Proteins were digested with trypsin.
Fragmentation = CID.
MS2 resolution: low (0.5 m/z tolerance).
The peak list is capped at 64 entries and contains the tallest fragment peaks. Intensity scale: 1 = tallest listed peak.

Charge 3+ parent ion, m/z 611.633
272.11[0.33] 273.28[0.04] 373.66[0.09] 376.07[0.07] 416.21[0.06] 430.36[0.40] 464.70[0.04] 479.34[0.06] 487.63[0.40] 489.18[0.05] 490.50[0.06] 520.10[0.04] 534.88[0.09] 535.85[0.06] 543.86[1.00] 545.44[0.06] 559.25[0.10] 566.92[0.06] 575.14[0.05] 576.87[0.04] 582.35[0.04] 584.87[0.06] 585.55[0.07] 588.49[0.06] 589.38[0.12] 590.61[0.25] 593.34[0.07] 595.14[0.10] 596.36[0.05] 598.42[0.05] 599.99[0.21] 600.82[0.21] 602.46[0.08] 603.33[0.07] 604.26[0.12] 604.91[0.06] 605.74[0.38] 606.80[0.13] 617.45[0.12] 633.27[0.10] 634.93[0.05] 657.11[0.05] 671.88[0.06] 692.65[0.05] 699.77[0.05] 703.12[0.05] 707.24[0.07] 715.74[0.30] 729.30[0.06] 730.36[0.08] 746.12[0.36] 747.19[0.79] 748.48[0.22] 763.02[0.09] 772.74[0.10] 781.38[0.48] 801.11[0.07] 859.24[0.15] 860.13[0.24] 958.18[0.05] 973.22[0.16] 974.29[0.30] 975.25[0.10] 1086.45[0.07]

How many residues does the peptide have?
The peptide is 13 residues long.

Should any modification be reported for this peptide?
Yes (a TMT 6/10/11-plex tag on the N-terminus and carbamidomethylation on C3).

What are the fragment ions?
y2 (272.11); y5 (633.27); y6 (747.19); y7 (860.13); y8 (974.29); b3 (617.45); b4 (746.12); b5 (859.24); b6 (973.22); b7 (1086.45); b7++ (543.86); b8++ (600.82); b10++ (715.74); b11++ (781.38); b7-H2O++ (534.88); y7++ or b5++ (430.36); y8++ or b6++ (487.63); prec-H2O+++ (605.74); y8 13C (975.25)

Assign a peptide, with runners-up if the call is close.
1) (tmt)-NLC(cam)EININDDMPR, confident

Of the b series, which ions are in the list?
b3, b4, b5, b6, b7, b8, b10 and b11.